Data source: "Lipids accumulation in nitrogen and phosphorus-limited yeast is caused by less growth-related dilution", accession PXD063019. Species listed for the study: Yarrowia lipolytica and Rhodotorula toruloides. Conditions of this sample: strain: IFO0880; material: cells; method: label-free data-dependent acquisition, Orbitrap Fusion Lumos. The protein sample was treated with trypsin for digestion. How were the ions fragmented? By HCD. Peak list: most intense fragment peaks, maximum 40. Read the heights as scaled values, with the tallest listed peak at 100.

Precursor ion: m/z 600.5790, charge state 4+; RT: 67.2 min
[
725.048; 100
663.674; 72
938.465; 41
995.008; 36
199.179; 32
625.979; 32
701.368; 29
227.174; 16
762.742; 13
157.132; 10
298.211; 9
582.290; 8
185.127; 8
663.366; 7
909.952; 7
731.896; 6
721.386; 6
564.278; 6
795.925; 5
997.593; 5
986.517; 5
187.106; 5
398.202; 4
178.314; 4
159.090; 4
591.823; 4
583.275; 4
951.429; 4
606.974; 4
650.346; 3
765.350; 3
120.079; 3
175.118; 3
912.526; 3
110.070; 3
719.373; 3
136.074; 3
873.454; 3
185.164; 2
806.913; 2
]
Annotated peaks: 725.048 -> y18^3 | 663.674 -> y16^3 | 938.465 -> y15^2 | 995.008 -> y16^2 | 199.179 -> a2 | 625.979 -> y15^3 | 701.368 -> y17^3 | 227.174 -> b2 | 762.742 -> y19^3 | 157.132 -> int LA-CO | 298.211 -> b3 | 185.127 -> int LA | 663.366 -> y11^2 | 909.952 -> y14^2 | 731.896 -> y12^2 | 795.925 -> y13^2 | 187.106 -> int SV | 606.974 -> y14^3 | 175.118 -> y1 | 912.526 -> y8 | 110.070 -> imm(H)
Proposed peptide: LLAILGC(nem)QHQERPSVQNLVR [secure]
PTMs: N-ethylmaleimide on C7
Error: -1.4 ppm
Intensity explained: 85%
Bond coverage: 11 of 19
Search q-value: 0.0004
Termini: one end was not made by the enzyme
Residues whose order the peaks leave open: Q10-R12, P13-V19